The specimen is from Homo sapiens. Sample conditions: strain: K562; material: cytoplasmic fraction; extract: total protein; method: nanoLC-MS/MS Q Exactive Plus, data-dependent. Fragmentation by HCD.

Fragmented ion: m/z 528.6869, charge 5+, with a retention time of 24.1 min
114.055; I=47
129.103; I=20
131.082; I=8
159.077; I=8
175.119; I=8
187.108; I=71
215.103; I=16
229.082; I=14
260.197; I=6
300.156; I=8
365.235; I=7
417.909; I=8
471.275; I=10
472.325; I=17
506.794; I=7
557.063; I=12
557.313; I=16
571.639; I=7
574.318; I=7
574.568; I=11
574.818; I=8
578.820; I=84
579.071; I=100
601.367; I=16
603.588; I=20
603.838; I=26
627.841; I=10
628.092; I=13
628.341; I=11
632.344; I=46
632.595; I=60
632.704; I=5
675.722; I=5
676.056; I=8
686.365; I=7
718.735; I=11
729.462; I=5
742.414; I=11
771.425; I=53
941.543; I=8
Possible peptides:
#1 [Acetyl]-ADVSAEEKKKQDQKAPDKEAILR (99%)
Modified residues: acetylation on the N-terminus; Elemental formula: C112H191N33O40; Monoisotopic mass: 2638.3926 Da; Matched intensity: 29%; Bond coverage: 13 of 22; From protein: Ubiquitin-associated domain-containing protein 1 (UBAC1, Q9BSL1); Species: Homo sapiens; Order not fixed by the main ion series: K8-K14, P16-D17, A20-L22
Fragment annotation:
| m/z | ion |
|---|---|
| 114.06 | b1 |
| 175.12 | y1 |
| 229.08 | b2 |
| 300.16 | a3 |
| 365.24 | y6++ |
| 471.28 | y8++ |
| 472.33 | y4 |
| 506.79 | y9++ |
| 601.37 | y5 |
| 632.70 | y16+++ |
| 675.72 | y17+++ |
| 676.06 | y17+++ iso1 |
| 718.74 | y18+++ |
| 729.46 | y6 |
| 742.41 | y19+++ |
| 771.43 | y20+++ |
| 941.54 | y8 |